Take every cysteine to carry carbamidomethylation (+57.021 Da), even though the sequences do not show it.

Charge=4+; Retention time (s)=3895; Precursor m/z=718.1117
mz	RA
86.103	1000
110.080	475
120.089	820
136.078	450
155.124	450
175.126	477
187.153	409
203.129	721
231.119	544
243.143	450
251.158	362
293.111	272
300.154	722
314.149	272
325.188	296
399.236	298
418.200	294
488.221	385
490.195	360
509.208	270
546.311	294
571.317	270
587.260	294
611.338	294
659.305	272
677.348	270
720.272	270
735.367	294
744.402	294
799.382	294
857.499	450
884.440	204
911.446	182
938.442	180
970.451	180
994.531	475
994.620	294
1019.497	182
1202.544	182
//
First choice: VMTQEETGQTLIGGMGELHLEIIVDR
Est. probability: 0.60
Peaks accounted for: int GEL (300.154), a2 (203.129), b2 (231.119), y1 (175.126), y8 (994.531), y4-NH3++ (243.143), y7 (857.499), int MTQE (490.195), y6 (744.402), b3-H2O (314.149)

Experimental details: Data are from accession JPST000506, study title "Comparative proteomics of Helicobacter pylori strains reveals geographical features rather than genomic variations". The sample: organism: Helicobacter pylori. Protease: trypsin.